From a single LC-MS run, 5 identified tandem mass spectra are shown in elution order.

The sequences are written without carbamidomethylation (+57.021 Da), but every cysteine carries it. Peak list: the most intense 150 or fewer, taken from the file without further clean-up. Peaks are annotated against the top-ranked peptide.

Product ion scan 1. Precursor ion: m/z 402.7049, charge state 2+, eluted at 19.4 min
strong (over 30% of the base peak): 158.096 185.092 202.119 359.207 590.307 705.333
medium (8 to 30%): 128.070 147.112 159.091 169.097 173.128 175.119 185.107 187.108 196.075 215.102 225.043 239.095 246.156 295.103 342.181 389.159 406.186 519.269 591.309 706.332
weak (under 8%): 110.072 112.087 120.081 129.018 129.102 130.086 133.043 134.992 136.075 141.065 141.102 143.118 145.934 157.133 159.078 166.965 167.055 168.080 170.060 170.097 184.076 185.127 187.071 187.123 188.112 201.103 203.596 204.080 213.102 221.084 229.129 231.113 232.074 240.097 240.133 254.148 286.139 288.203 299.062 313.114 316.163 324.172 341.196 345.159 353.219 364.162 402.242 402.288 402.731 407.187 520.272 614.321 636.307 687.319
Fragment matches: 705.33 -> y6 | 590.31 -> y5 | 215.10 -> b2 | 406.19 -> y3 | 187.11 -> a2 | 519.27 -> y4 | 175.12 -> y1 | 706.33 -> y6 13C | 389.16 -> y3-NH3 | 591.31 -> y5 13C | 246.16 -> y2 | 133.04 -> immonium C(cam) | 286.14 -> b3 | 188.11 -> a2 13C | 112.09 -> immonium R-NH3 | 229.13 -> y2-NH3 | 345.16 -> ALC internal | 407.19 -> y3 13C | 687.32 -> y6-H2O | 520.27 -> y4 13C
Rank 1: VDALCAR [secure, 99%]
Calculated monoisotopic mass: 803.3960 Da; Cleavages seen: 6 of 6

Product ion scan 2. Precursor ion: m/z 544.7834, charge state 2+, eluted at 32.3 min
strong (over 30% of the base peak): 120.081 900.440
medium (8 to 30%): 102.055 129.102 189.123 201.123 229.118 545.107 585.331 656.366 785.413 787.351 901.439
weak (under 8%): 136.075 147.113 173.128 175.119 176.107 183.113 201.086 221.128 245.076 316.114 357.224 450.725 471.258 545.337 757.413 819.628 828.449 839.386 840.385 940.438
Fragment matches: 900.44 -> b8 | 901.44 -> b8 13C | 201.12 -> b2 | 189.12 -> y2 | 785.41 -> b7 | 585.33 -> b5 | 229.12 -> VE internal | 102.06 -> immonium E | 656.37 -> b6 | 450.73 -> b8++ | 201.09 -> EA internal | 357.22 -> b3 | 316.11 -> AED internal | 173.13 -> a2 | 757.41 -> a7 | 245.08 -> ED internal | 183.11 -> b2-H2O
Rank 1: ISRVEAEDLG [secure, 99%]
Calculated monoisotopic mass: 1087.5510 Da; Cleavages seen: 6 of 9

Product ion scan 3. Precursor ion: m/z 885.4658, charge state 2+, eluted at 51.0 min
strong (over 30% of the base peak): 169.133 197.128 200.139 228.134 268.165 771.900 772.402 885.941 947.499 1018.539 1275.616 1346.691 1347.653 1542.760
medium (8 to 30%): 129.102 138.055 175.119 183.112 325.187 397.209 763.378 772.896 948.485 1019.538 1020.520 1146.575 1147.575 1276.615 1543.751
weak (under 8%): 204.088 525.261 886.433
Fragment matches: 771.90 -> y14++ | 772.40 -> y14++ 13C | 200.14 -> a2 | 169.13 -> PV-CO internal | 197.13 -> PV internal | 1018.54 -> y9 | 1346.69 -> y12 | 947.50 -> y8 | 228.13 -> b2 | 268.17 -> PVA internal | 397.21 -> PVAE internal | 325.19 -> b3 | 175.12 -> y1 | 763.38 -> y14-NH3++ | 1019.54 -> y9 13C
Rank 1: NLPVAEQAGQ[Deamidated]VEMVKR [probable, 85%]
Calculated monoisotopic mass: 1768.9142 Da; Cleavages seen: 6 of 15

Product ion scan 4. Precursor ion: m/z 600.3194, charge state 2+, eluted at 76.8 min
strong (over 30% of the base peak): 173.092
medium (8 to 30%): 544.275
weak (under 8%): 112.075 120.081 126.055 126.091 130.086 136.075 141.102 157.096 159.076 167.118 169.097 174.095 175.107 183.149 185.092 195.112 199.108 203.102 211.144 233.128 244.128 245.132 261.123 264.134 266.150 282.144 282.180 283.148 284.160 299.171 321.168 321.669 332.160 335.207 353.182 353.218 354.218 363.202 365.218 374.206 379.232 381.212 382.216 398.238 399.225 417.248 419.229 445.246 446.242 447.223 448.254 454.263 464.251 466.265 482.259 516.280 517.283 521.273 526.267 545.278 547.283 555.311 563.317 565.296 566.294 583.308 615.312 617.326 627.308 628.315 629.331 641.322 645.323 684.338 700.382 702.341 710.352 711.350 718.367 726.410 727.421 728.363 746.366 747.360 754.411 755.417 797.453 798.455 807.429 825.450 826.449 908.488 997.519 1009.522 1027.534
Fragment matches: 173.09 -> y2 | 544.28 -> PPSVY internal | 381.21 -> PPSV internal | 244.13 -> y3 | 282.18 -> PLA internal | 282.14 -> b3-H2O | 175.11 -> a2 | 174.10 -> y2 13C | 211.14 -> PL internal | 203.10 -> b2 | 545.28 -> PPSVY internal 13C | 169.10 -> AP internal | 136.08 -> immonium Y | 746.37 -> b7 | 183.15 -> PL-CO internal | 445.25 -> YPLA internal | 454.26 -> y5 | 728.36 -> b7-H2O | 583.31 -> b6 | 141.10 -> AP-CO internal | 447.22 -> PSVY internal | 195.11 -> PP internal | 565.30 -> b6-H2O | 382.22 -> PPSV internal 13C | 261.12 -> YP internal | 284.16 -> PSV internal | 185.09 -> b2-H2O | 374.21 -> YPL internal | 1009.52 -> b10-H2O | 266.15 -> PSV-H2O internal | 245.13 -> y3 13C | 199.11 -> TP internal | 233.13 -> YP-CO internal | 1027.53 -> b10 | 379.23 -> PLAP internal | 283.15 -> b3-H2O 13C | 617.33 -> y6 | 555.31 -> a6 | 167.12 -> PP-CO internal
Rank 1: TTPPSVYPLAPG [probable, 85%]
Calculated monoisotopic mass: 1198.6234 Da; Cleavages seen: 5 of 11

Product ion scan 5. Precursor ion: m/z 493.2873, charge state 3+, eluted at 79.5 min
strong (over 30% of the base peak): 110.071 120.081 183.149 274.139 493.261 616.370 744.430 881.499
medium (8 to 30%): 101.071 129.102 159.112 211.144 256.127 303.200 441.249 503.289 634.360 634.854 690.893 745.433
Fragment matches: 183.15 -> a2 | 110.07 -> immonium H | 744.43 -> y7 | 881.50 -> y8 | 616.37 -> y6 | 274.14 -> SSV internal | 256.13 -> SSV-H2O internal | 745.43 -> y7 13C | 441.25 -> y8++ | 503.29 -> y5 | 211.14 -> b2 | 634.36 -> y12++ | 690.89 -> y13++ | 101.07 -> immonium Q
Rank 1: PLSSVIHQLTGGLR [probable, 90%]
Calculated monoisotopic mass: 1476.8413 Da; Cleavages seen: 6 of 13

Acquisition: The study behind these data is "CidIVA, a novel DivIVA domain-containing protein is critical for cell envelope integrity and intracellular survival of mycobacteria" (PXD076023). The study examines the function of DivIVA-domain proteins of Mycobacterium smegmatis, here the interaction partners of Msm5083 in lipid biogenesis. Anti-FLAG immunoprecipitates from a strain expressing 3XFLAG-tagged Msm5083 and from a control strain carrying the empty 3XFLAG vector, both grown 12 h, were compared in four biological replicates each. Recorded for this sample: organism: Mycobacterium smegmatis; material: cell lysate immunoprecipitate; treatment: anti-FLAG pull-down; time: 12 h growth. Proteolytic enzyme: trypsin. Instrument used: orbitrap. Fragmentation used: HCD.